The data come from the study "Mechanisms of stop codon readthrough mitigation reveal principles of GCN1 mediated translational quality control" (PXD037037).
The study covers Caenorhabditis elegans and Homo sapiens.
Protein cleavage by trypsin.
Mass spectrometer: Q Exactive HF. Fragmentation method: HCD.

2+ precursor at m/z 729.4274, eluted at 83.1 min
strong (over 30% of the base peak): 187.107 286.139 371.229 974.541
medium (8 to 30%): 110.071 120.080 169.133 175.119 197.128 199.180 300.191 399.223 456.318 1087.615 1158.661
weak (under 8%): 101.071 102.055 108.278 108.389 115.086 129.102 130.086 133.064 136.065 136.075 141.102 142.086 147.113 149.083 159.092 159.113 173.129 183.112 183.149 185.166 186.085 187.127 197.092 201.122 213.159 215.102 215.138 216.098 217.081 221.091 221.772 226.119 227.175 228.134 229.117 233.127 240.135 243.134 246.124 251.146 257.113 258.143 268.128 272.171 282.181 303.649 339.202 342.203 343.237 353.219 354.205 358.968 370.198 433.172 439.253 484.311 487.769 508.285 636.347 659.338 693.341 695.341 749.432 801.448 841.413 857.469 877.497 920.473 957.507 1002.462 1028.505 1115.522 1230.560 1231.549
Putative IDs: {"IK[Carboxymethyl]AIPQLQGYLR": "75%"}
Fragment matches: Imm-Q = 101.07, Imm-Y = 136.08, y1 = 175.12, internal-GY = 221.09, internal-PQ = 226.12, internal-K[Carboxymethyl]A = 258.14, b2-H2O = 282.18, b2 = 300.19, internal-IPQ = 339.20, a3 = 343.24, b3-H2O = 353.22, b3-NH3 = 354.21, b3 = 371.23, y7++ = 439.25, a4 = 456.32, b4 = 484.31, y8++ = 487.77, y4 = 508.29, y5 = 636.35, y6 = 749.43, y7 = 877.50, y8-NH3 = 957.51, y8 = 974.54, y9 = 1087.62, y10 = 1158.66